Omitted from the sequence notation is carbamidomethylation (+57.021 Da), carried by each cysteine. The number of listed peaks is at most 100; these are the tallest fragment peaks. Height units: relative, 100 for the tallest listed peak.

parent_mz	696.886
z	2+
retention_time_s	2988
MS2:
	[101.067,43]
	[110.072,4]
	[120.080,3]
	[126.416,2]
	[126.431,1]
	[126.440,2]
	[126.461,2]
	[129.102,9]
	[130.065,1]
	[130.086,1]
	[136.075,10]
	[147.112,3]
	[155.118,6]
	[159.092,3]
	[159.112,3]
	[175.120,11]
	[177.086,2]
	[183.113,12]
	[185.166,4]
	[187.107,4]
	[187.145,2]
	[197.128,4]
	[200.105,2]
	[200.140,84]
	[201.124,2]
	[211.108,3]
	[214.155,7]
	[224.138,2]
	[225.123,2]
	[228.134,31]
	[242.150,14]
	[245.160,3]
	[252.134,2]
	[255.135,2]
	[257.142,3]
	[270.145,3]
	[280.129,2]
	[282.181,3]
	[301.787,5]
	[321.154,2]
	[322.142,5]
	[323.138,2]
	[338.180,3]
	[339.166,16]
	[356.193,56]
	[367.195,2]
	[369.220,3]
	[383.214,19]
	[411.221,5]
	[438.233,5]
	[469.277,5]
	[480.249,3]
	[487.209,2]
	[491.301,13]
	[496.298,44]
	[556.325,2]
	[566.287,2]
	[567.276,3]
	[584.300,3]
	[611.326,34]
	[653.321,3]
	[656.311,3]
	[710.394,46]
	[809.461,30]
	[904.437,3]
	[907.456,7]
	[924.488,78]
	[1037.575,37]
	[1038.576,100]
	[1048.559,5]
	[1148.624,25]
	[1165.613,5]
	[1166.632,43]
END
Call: NLQLDVVDIHAR - almost certain
Modifications: none | Calculated mass: 1391.7521 Da | Share of listed intensity explained: 59% | Protein match: alpha-glucosidase (SMACR_08406, A0A8S8ZKS2) | Taxon: Sordaria macrospora | Observed mass: 1391.757 Da
Labelled peaks: a2+ 200.140 | y8+ 924.488 | b3+ 356.193 | y6+ 710.394 | y4+ 496.298 | y9+ 1037.575 | y5+ 611.326 | b2+ 228.134 | y7+ 809.461 | y3+ 383.214 | b3-NH3+ 339.166 | int(LQ) 242.150 | y1+ 175.120 | y8-NH3+ 907.456 | int(LQ-CO) 214.155 | b4+ 469.277 | immonium H 110.072 | b5-NH3+ 567.276 | b2-NH3+ 211.108 | b3-H2O+ 338.180 | b5+ 584.300 | b5-H2O+ 566.287

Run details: Material from Sordaria macrospora was analysed. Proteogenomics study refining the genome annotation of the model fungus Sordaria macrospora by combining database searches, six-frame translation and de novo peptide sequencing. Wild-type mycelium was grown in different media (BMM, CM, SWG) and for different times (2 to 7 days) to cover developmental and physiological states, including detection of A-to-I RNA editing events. Experimental condition: strain: R19027 (wild type); genotype: wild type; genome: PRJNA391581; material: mycelium; time: 7 days; medium: BMM liquid medium; method: trypsin digestion, pH 8. The protease here was trypsin.